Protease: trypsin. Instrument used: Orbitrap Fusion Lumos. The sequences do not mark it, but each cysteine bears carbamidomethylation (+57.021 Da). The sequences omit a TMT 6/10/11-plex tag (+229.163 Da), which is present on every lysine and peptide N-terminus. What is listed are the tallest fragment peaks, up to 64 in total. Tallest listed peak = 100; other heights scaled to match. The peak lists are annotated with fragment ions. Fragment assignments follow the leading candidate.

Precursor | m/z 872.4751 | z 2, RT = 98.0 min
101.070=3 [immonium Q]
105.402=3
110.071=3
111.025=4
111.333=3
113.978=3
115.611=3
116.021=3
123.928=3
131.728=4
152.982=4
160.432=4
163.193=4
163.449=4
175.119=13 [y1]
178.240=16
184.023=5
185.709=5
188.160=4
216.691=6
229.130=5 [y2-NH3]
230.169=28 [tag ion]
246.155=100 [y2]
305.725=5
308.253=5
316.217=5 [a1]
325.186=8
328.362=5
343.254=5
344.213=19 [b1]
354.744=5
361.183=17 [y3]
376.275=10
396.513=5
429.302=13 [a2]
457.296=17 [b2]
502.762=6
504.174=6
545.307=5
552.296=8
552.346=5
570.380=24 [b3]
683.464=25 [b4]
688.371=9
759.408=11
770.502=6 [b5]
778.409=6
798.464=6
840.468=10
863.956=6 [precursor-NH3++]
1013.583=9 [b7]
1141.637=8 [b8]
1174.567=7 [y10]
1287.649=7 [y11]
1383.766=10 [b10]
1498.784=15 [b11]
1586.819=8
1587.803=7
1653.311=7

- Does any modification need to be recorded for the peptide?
  Yes. Modification(s): deamidation on N11.

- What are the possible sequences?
  NILLSNEQLEN(+0.98)AR, 99%

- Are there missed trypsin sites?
  Missed cleavages: none.

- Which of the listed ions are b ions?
  b1, b2, b3, b4, b5, b7, b8, b10 and b11.